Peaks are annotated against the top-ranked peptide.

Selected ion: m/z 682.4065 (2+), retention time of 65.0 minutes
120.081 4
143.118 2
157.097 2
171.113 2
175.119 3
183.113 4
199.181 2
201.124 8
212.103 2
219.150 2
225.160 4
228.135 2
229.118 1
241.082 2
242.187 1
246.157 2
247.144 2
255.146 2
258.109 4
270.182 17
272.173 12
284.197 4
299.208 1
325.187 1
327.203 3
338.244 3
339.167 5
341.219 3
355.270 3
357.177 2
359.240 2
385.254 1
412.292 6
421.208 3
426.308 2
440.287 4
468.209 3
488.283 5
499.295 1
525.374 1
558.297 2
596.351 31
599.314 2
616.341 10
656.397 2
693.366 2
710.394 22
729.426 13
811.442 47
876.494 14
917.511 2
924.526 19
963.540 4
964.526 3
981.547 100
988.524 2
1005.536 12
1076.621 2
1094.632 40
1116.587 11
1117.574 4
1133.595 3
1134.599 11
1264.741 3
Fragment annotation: 143.12 -> GI-CO internal, 157.10 -> b2, 171.11 -> GI internal, 175.12 -> y1, 212.10 -> NP internal, 228.14 -> NI internal, 242.19 -> a3, 255.15 -> y2-NH3, 270.18 -> b3, 272.17 -> y2, 284.20 -> GIL internal, 325.19 -> PNI internal, 341.22 -> GILG internal, 385.25 -> y3, 412.29 -> a5, 440.29 -> b5, 499.30 -> y4, 596.35 -> y5, 693.37 -> y6-NH3, 710.39 -> y6, 811.44 -> y7, 924.53 -> y8, 963.54 -> y9-H2O, 964.53 -> y9-NH3, 981.55 -> y9, 1076.62 -> y10-H2O, 1094.63 -> y10, 1264.74 -> y12
Suggested sequence: VGILGLTNPNIPR (confidence 0.99)
Explained intensity: 68%
Backbone bonds with an ion: 12 of 12
Precursor neutral mass: 1362.798 Da
Looks chimeric with: EVQEFLQEIAR, 2+, precursor 681.36. Ions: 229.12 -> b2, 246.16 -> y2, 357.18 -> b3, 359.24 -> y3, 488.28 -> y4, 616.34 -> y5, 729.43 -> y6, 876.49 -> y7, 1005.54 -> y8, 1133.60 -> y9

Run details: Digestion of the proteins employed trypsin. Which instrument? Orbitrap Exploris 480.